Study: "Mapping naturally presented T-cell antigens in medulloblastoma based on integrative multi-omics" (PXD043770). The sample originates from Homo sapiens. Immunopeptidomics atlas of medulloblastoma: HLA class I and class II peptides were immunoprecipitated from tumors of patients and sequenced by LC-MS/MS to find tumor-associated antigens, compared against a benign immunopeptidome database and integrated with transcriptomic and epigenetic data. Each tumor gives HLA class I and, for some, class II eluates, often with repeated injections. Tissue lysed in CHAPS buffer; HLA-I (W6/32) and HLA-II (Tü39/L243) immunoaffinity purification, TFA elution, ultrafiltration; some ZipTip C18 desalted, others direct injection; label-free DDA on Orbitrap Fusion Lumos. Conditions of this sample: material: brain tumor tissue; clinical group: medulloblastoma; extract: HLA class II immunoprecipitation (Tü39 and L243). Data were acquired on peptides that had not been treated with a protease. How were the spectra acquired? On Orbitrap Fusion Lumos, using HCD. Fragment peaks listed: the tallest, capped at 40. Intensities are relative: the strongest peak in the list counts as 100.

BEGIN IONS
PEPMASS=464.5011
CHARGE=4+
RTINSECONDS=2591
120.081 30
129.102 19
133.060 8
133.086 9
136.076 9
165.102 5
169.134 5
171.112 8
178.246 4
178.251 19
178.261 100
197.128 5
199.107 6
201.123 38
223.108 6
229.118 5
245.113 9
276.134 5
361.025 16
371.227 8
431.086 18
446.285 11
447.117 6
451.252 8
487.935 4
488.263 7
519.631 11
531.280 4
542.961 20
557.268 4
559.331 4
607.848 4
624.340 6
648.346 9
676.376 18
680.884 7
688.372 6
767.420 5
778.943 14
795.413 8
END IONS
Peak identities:
y(4)	559.33
y(5) +E	688.37
y(10)++	607.85
y(11)++ +H	676.38
y(11)+++	451.25
y(13)+++ +FQ	542.96
b(2) +DI	229.12
a(2)	201.12
imm. F	120.08
Best candidate: DIFQHLDKAVEQKQR
Assignment confidence: 0.90
PTMs: none
Molecular formula: C81H131N25O25
Measured neutral mass: 1853.975 Da